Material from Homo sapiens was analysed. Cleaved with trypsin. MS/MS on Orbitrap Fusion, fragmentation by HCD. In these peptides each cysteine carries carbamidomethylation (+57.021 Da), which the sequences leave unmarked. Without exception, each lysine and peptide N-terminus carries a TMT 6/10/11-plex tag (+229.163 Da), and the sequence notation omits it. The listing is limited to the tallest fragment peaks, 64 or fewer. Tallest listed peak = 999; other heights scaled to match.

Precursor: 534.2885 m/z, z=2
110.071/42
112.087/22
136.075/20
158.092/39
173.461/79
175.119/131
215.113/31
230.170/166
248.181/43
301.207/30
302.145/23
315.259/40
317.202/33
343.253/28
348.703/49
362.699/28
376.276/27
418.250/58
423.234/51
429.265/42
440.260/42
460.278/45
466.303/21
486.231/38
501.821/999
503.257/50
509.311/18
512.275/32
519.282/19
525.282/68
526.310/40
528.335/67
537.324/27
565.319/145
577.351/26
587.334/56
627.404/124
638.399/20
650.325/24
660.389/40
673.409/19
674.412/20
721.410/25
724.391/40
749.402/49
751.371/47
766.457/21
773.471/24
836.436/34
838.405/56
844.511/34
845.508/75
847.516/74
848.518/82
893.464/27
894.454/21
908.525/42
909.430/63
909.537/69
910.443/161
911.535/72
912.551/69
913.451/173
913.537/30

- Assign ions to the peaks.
  * 175.12 = y1 +R
* 503.26 = y5
* 650.33 = y6 +F
* 751.37 = y7 +T
* 317.20 = b1 +S
* 418.25 = b2 +T
* 565.32 = b3 +F
* 749.40 = b5 +PS
* 836.44 = b6 +S
* 893.46 = b7 +G
* 158.09 = y1-NH3
* 215.11 = y2-NH3
* 302.15 = y3-NH3
* 486.23 = y5-NH3
* 537.32 = a3
* 721.41 = a5
* 525.28 = parent-H2O++
* 112.09 = immonium R-NH3
* 230.17 = tag ion

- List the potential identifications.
  STFPSSGR
P(correct): 99%

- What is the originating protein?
  Probable maltase-glucoamylase 2 (MGAM2, Q2M2H8), residues 1465 to 1472 (not unique: other genes encoding it, 1).

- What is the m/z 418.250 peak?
  mz=418.250; ion=b2; description=the first 2 residues (ST), charge 1+

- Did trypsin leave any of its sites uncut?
  The peptide contains none.

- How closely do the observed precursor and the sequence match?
  That is an error of +1.3 ppm, since the calculated m/z is 534.2878.